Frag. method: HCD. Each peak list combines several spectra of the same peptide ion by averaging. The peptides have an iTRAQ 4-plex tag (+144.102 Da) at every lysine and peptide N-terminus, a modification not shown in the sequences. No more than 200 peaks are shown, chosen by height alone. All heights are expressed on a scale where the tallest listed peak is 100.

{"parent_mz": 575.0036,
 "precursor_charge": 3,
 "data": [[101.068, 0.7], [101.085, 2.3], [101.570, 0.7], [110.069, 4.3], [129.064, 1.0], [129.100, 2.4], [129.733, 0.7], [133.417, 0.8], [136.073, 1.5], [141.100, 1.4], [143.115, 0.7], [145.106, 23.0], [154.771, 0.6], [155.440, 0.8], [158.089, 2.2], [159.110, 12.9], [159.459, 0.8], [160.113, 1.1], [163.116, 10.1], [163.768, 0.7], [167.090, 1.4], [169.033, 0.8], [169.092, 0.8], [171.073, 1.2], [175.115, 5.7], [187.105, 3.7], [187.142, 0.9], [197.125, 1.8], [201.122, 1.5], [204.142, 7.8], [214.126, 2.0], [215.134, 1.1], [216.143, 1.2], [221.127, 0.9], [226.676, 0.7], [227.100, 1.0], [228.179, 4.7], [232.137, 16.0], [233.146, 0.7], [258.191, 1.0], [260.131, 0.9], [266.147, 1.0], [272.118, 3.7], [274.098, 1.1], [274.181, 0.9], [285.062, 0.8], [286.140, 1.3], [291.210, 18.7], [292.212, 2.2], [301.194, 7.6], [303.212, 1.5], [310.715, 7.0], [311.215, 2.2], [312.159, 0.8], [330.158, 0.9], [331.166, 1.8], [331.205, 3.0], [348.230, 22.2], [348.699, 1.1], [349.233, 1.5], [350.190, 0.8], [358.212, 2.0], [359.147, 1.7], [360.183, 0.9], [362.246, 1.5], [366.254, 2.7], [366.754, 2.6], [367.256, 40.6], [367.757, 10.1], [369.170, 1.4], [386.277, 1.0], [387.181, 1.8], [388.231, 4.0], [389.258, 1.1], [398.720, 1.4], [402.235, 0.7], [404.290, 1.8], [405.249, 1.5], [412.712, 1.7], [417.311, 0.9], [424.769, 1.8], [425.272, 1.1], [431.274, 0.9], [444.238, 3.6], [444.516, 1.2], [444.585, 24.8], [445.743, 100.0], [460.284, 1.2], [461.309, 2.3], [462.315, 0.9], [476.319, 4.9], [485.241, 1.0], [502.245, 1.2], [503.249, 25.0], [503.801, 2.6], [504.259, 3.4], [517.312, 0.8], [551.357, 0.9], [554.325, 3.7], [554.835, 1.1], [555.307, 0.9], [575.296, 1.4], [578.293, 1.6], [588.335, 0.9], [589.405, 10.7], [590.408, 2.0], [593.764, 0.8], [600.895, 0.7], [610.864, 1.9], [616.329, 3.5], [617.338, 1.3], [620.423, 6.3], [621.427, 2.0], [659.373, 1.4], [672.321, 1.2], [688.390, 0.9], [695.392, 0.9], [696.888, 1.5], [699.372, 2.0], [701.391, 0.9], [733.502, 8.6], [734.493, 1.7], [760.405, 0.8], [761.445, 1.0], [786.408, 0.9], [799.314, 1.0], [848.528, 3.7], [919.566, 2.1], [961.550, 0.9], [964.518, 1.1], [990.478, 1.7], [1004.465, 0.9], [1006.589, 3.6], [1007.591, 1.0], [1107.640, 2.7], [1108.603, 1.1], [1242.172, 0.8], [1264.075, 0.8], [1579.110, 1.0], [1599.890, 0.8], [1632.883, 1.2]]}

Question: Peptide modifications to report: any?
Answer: Nope.

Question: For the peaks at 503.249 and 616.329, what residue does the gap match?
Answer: A gap of 113.080 fits leucine or isoleucine (L/I), residue mass 113.084.

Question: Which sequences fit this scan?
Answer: SVGDLTSADLKGK [very high]

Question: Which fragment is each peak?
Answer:
145.106  intact tag
187.142  int(LT-CO)
197.125  int(LT-H2O)
204.142  a1
215.134  int(LT)
232.137  b1
272.118  int(VGD)
274.098  int(SAD)
274.181  y1-NH3
286.140  int(GDL)
291.210  y1
292.212  y1 M+1
303.212  a2
310.715  y3++
311.215  y3++ M+1
330.158  int(DLT)
331.205  b2
348.230  y2
349.233  y2 M+1
367.256  y4++
367.757  y4++ M+1
386.277  int(LK)
387.181  int(GDLT)
424.769  y5++
425.272  y5++ M+1
460.284  y6++
485.241  b4-H2O
503.249  b4
503.801  y7++
504.259  b4 M+1
554.325  y8++
554.835  y8++ M+1
588.335  a5
610.864  y9++
616.329  b5
617.338  b5 M+1
620.423  y3
621.427  y3 M+1
659.373  y10-H2O++
696.888  y11++
699.372  b6-H2O
733.502  y4
848.528  y5
919.566  y6
1006.589  y7
1007.591  y7 M+1
1107.640  y8

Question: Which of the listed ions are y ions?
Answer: y1, y2, y3, y4, y5, y6, y7, y8, y9 and y11.